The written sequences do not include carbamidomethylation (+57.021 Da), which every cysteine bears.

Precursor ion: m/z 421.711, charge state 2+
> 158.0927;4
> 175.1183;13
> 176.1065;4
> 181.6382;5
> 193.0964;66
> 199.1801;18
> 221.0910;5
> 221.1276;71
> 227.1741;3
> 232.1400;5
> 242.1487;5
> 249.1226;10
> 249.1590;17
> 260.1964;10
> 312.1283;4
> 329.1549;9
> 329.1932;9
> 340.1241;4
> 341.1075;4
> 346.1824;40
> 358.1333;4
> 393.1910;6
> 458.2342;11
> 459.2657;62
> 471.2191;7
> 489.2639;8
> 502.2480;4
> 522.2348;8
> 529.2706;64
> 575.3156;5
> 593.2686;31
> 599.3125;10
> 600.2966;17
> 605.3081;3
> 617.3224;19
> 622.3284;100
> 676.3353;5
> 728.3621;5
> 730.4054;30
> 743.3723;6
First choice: GYYINGR
Estimated confidence: secure
Modified residues: none
Formula: C38H55N11O11
Monoisotopic mass: 841.4083 Da
Explained intensity: 48%
Bond coverage: 5 of 6
Taxon: Saccharomyces cerevisiae
Residues the ladder does not order: G1-Y2
Identified fragments: {"622.3284": "y5", "193.0964": "a2", "459.2657": "y4", "346.1824": "y3", "593.2686": "b5-H2O", "175.1183": "y1", "329.1549": "y3-NH3", "221.0910": "b2", "232.1400": "y2", "158.0927": "y1-NH3", "605.3081": "y5-NH3"}

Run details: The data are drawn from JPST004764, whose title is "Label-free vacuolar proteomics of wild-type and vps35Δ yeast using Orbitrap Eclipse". Sample: Saccharomyces cerevisiae. Sample conditions: strain: BY4741; material: isolated vacuoles; genotype: vps35 deletion; time: stationary phase. For digestion, trypsin was used. The instrument was Orbitrap Eclipse, and the fragmentation method was HCD.